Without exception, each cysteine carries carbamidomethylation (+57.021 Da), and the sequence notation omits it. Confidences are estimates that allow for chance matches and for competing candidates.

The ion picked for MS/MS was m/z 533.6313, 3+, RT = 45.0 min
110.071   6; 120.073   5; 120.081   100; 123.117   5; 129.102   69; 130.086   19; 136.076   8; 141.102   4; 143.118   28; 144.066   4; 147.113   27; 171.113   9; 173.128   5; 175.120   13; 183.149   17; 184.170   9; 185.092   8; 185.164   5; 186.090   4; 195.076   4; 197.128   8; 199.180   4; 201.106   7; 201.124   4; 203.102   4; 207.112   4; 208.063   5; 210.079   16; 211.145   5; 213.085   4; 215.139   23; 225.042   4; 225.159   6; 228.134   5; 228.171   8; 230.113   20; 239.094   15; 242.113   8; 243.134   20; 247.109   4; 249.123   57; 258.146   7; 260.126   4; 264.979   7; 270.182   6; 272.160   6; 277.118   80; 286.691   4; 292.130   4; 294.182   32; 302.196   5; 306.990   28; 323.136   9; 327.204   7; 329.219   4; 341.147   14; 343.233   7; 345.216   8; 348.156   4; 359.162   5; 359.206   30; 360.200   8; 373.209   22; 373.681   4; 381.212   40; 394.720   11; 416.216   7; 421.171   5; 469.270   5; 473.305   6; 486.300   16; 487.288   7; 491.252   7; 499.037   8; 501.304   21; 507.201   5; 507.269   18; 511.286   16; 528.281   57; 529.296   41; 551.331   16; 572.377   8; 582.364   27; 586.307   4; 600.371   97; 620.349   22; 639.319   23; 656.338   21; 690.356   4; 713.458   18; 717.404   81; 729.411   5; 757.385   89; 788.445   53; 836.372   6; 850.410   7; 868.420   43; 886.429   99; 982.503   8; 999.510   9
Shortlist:
1. VKTTGIIETQFSFK | near certain, 99%
Molecular formula: C74H119N17O22; Intensity explained: 54%; Cleavages seen: 11 of 13
Annotated peaks: imm(F) (120.081) | y1-H2O (129.102) | y1-NH3 (130.086) | GI-CO internal (143.118) | y1 (147.113) | GI internal (171.113) | TT-H2O internal (185.092) | TT internal (203.102) | b2-NH3 (211.145) | IE-CO internal (215.139) | b2 (228.171) | TQ internal (230.113) | TTG-H2O internal (242.113) | IE internal (243.134) | TTG internal (260.126) | TGI internal (272.160) | y2 (294.182) | b3 (329.219) | TTGI internal (373.209) | y3 (381.212) | b5-H2O (469.270) | b5 (487.288) | y8-H2O^2 (491.252) | y4 (528.281) | a6 (572.377) | b6-H2O (582.364) | b6 (600.371) | y5-NH3 (639.319) | y5 (656.338) | b7 (713.458) | y6 (757.385) | y7-H2O (868.420) | y7 (886.429) | y8 (999.510)

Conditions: Species of origin: Homo sapiens. Digestion enzyme: trypsin. MS2 fragmentation method: HCD.